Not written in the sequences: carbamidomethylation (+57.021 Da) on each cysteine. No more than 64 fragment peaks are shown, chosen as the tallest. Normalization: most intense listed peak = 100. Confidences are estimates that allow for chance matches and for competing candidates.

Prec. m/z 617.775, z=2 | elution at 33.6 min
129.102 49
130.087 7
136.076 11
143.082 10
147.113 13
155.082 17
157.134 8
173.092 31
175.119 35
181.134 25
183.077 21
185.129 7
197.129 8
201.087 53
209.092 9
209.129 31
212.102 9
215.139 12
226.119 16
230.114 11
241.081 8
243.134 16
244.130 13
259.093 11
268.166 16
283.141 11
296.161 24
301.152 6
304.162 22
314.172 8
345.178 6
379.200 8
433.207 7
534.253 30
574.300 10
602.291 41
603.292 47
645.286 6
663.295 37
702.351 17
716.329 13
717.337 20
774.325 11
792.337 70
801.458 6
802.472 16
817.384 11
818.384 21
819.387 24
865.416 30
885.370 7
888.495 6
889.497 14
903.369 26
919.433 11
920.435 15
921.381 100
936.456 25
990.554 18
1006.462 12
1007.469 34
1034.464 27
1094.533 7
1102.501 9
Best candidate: EAIEEETEER
Confidence: near certain, 99%
Modifications: none
Molecular formula: C49H79N13O24
Intensity explained: 45%
Backbone bonds with an ion: 8 of 9
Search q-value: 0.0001
Assignments: 157.134 AI-CO internal | 173.092 a(2) | 175.119 y(1) | 183.077 b(2)-H2O | 185.129 AI internal | 201.087 b(2) | 215.139 IE-CO internal | 241.081 EE-H2O internal | 243.134 IE internal | 259.093 EE internal | 296.161 b(3)-H2O | 304.162 y(2) | 314.172 b(3) | 433.207 y(3) | 534.253 y(4) | 645.286 y(5)-H2O | 663.295 y(5) | 774.325 y(6)-H2O | 792.337 y(6) | 903.369 y(7)-H2O | 921.381 y(7) | 1034.464 y(8)

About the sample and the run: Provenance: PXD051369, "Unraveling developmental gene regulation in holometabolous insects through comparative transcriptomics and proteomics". Taxon: Bombyx mori. Conditions of this sample: material: whole animal; time: egg, freshly laid (white); stage: egg. The sample was digested using trypsin. MS instrument: Orbitrap Exploris 480 | fragmentation: HCD.